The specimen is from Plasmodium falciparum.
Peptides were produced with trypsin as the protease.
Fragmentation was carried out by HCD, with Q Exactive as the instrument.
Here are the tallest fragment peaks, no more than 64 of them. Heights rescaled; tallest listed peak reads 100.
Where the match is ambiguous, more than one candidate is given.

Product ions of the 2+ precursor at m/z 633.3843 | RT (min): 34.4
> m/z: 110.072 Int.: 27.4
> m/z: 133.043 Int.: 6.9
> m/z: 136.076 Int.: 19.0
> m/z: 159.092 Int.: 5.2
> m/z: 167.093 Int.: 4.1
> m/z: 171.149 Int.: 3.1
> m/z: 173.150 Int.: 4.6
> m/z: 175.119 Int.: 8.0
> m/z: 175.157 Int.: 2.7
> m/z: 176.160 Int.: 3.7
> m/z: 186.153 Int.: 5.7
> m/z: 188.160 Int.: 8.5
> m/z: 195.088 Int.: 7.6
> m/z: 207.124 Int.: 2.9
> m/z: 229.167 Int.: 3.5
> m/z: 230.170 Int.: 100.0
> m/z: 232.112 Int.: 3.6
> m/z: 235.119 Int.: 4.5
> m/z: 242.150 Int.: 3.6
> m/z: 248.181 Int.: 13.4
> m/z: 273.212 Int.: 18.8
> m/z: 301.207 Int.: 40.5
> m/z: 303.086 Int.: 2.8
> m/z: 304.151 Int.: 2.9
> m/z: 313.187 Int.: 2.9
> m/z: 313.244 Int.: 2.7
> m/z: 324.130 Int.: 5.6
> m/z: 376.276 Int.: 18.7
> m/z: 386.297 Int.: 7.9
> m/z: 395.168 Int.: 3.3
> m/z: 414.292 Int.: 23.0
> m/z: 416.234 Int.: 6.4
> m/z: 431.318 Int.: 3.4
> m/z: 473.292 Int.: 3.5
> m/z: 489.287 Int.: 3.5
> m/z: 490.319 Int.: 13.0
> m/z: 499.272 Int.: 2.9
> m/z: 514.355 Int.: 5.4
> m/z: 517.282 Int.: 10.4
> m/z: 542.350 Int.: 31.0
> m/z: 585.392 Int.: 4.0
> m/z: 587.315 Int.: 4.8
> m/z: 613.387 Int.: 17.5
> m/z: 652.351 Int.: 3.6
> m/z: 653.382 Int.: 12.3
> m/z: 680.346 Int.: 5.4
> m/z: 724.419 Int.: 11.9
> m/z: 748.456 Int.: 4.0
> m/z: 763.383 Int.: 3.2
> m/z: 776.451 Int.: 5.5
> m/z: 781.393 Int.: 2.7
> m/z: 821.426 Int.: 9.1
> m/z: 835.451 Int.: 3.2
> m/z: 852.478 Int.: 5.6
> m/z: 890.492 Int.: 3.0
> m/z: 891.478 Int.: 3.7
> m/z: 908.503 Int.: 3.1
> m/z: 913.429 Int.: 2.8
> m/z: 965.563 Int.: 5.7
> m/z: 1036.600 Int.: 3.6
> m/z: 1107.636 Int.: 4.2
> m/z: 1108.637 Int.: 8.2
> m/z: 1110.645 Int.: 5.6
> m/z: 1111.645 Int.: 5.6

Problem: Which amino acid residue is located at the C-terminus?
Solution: Lysine, symbol K.

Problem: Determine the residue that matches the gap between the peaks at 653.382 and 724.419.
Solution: The observed gap, 71.037, agrees with the residue mass of alanine (A), 71.037.

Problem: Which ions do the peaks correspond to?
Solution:
- 376.276: y1 +K[+229.1629]
- 490.319: y2 +N
- 653.382: y3 +Y
- 724.419: y4 +A
- 852.478: y5 +Q
- 965.563: y6 +L
- 301.207: b1 +[+229.1629]-A
- 414.292: b2 +L
- 542.350: b3 +Q
- 613.387: b4 +A
- 776.451: b5 +Y
- 890.492: b6 +N
- 473.292: y2-17
- 835.451: y5-17
- 273.212: a1
- 386.297: a2
- 514.355: a3
- 585.392: a4
- 748.456: a5
- 242.150: int(LQ)
- 313.187: int(LQA)
- 136.076: Imm-Y
- 230.170: intact tag

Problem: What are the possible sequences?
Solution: [+229.1629]-ALQAYNK[+229.1629]
Reliability: 99%

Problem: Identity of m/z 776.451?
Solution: The peak at m/z 776.451 comes from b5, that is, the first 5 residues (ALQAY), charge 1+.